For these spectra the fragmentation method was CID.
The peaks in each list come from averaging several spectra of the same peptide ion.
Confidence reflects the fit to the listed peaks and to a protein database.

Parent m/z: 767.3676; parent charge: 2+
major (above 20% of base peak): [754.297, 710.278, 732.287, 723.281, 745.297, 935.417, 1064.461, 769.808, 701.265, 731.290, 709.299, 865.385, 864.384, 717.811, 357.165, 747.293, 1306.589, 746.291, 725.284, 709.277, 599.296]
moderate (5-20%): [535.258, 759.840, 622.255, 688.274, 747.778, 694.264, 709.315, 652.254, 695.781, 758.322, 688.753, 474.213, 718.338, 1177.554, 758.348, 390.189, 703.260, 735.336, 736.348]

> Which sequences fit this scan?
VQEIEAELDSSADK
Reliability: almost certain

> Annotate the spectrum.
935.417 is y9 | 1064.461 is y10 | 865.385 is y8 13C | 864.384 is y8 | 717.811 is y13²⁺ | 357.165 is b3 | 1306.589 is y12 | 599.296 is b5 | 622.255 is y6 | 709.315 is y13-NH3²⁺ | 718.338 is y7-NH3 | 1177.554 is y11 | 758.348 is parent-H2O²⁺ | 735.336 is y7 | 736.348 is y7 13C